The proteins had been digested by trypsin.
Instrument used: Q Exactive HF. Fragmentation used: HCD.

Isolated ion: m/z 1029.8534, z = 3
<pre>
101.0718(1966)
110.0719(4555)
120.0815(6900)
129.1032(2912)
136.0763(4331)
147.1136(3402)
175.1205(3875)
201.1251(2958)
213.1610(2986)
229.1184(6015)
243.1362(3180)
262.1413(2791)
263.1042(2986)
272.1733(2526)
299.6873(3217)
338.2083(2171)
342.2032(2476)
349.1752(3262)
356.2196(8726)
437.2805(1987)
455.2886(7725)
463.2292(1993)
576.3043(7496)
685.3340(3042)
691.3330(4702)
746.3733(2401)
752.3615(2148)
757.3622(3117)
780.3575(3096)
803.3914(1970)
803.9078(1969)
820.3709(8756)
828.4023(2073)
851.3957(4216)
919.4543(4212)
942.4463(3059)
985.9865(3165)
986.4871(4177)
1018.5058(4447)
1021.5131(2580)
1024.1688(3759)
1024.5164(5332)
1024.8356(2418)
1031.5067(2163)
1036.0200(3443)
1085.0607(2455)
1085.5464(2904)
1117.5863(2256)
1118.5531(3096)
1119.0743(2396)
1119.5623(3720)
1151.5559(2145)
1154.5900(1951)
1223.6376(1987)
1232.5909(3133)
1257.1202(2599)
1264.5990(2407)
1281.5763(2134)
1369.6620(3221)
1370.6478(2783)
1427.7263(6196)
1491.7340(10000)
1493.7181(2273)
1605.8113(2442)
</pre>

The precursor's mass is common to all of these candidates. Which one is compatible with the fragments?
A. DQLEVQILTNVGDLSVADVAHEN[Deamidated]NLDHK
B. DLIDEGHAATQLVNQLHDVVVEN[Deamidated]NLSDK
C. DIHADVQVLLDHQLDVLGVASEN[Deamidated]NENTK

DLIDEGHAATQLVNQLHDVVVEN[Deamidated]NLSDK (B). Counting the matched b and y ions gives 2 for A, 23 for B and 2 for C.

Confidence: good, 90%
Other possibilities: DLIDEGHAATQLVNQLHDVVVENN[Deamidated]LSDK, speculative, 5%
Peak annotations under the best match:
- 101.0718: immonium Q
- 110.0719: immonium H
- 129.1032: y1-H2O
- 147.1136: y1
- 201.1251: a2
- 213.1610: int LV
- 229.1184: b2
- 262.1413: y2
- 342.2032: b3
- 349.1752: y3
- 576.3043: y5
- 685.3340: y12^2
- 691.3330: y6
- 752.3615: a7
- 780.3575: b7
- 803.3914: b15^2
- 820.3709: y7
- 851.3957: b8
- 919.4543: y8
- 985.9865: b18^2
- 986.4871: b18^2 13C
- 1018.5058: y9
- 1024.1688: prec-NH3^3
- 1024.5164: y18-NH3^2
- 1085.0607: b20^2
- 1117.5863: y10
- 1119.0743: y20^2
- 1154.5900: y21^2
- 1232.5909: y11
- 1264.5990: b12
- 1369.6620: y12
- 1605.8113: b15